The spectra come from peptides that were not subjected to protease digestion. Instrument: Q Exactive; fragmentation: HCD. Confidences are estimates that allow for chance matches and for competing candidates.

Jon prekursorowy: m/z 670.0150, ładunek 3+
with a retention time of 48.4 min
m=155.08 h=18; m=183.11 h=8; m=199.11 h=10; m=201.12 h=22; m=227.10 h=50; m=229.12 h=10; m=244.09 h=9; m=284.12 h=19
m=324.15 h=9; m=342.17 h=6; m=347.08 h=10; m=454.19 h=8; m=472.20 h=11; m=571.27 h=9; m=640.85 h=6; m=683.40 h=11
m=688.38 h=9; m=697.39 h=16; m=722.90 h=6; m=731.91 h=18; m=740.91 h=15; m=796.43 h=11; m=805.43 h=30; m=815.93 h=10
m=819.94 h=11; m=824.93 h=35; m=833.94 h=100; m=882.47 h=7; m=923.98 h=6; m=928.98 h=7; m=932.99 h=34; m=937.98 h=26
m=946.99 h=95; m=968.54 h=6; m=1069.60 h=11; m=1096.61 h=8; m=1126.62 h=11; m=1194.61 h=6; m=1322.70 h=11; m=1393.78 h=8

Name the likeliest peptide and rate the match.
EVDQVKRLTGPGLSEGPEP
Confidence: 99%

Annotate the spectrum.
internal GP 155.08; a2 201.12; y2-H2O 227.10; b2 229.12; internal DQ 244.09; internal EGP 284.12; y3-H2O 324.15; y3 342.17; b4-H2O 454.19; b4 472.20; b5 571.27; b12²⁺ 640.85; b13-H2O²⁺ 688.38; b13²⁺ 697.39; b14-H2O²⁺ 731.91; b14²⁺ 740.91; b15-H2O²⁺ 796.43; b15²⁺ 805.43; b16-H2O²⁺ 824.93; b16²⁺ 833.94; b17²⁺ 882.47; b18-H2O²⁺ 937.98; b18²⁺ 946.99; b9 1069.60; b10 1126.62; b13 1393.78